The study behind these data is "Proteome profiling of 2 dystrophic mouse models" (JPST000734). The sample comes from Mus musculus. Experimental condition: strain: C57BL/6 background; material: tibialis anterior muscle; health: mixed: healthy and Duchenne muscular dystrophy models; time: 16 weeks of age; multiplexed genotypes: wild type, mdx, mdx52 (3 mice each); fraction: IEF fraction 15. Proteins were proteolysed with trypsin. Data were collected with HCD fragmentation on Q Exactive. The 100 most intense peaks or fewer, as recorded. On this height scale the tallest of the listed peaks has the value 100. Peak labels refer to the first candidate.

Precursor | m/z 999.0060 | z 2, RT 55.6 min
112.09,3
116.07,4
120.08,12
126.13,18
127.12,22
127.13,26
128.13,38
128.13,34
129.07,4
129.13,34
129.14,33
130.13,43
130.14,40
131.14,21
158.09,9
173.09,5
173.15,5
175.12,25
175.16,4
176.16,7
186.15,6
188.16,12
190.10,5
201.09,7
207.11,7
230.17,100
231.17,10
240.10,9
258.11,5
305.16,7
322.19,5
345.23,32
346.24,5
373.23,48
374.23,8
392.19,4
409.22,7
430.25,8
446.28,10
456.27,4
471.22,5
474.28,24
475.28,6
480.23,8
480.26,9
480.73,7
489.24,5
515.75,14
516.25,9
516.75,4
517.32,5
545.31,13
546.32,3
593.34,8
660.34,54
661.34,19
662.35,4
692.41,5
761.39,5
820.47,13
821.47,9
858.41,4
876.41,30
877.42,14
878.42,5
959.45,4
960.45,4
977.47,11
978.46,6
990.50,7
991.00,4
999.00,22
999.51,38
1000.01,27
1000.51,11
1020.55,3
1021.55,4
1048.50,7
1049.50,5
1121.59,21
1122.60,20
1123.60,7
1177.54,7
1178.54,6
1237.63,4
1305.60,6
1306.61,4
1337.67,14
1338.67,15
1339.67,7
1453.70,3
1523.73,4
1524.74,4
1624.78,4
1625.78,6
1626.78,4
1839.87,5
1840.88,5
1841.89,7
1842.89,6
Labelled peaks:
175.12 y(1)
322.19 y(2)
409.22 y(3)
480.26 y(4)
593.34 y(5)
692.41 y(6)
820.47 y(7)
1020.55 y(9)
1121.59 y(10)
1337.67 y(12)
1523.73 y(14)
1624.78 y(15)
373.23 b(1)
474.28 b(2)
545.31 b(3)
660.34 b(4)
761.39 b(5)
876.41 b(6)
977.47 b(7)
1048.50 b(8)
1177.54 b(9)
1305.60 b(10)
158.09 y(1)-NH3
305.16 y(2)-NH3
392.19 y(3)-NH3
456.27 b(2)-H2O
858.41 b(6)-H2O
959.45 b(7)-H2O
345.23 a(1)
446.28 a(2)
517.32 a(3)
999.00 prec 2+
173.09 internal TA
201.09 internal AE
240.10 internal EQ-H2O
258.11 internal EQ
112.09 immonium R-NH3
120.08 immonium F
230.17 whole tag
126.13 reporter ion
127.12 reporter ion
127.13 reporter ion
128.13 reporter ion
128.13 reporter ion
129.13 reporter ion
129.14 reporter ion
130.13 reporter ion
130.14 reporter ion
131.14 reporter ion
231.17 whole tag isotope
346.24 a(1) isotope
374.23 b(1) isotope
475.28 b(2) isotope
546.32 b(3) isotope
661.34 b(4) isotope
662.35 b(4) 2nd isotope
821.47 y(7) isotope
877.42 b(6) isotope
878.42 b(6) 2nd isotope
960.45 b(7)-H2O isotope
978.46 b(7) isotope
999.51 prec 2+ isotope
1000.01 prec 2+ 2nd isotope
1000.51 prec 2+ 3rd isotope
1021.55 y(9) isotope
1049.50 b(8) isotope
1122.60 y(10) isotope
1123.60 y(10) 2nd isotope
1178.54 b(9) isotope
1306.61 b(10) isotope
1338.67 y(12) isotope
1339.67 y(12) 2nd isotope
1524.74 y(14) isotope
1625.78 y(15) isotope
1626.78 y(15) 2nd isotope
Potential peptides:
#1 (tmt)-E(me)TADTDTAEQVIASFR (prob. 0.90)
Elemental formula: C82[13C]4H138N21[15N]O32
Matched intensity: 88%
Backbone bonds with an ion: 15 of 15
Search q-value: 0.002
Protein match: Alpha-actinin-2 (Actn2, Q9JI91)
Position in protein: 821-836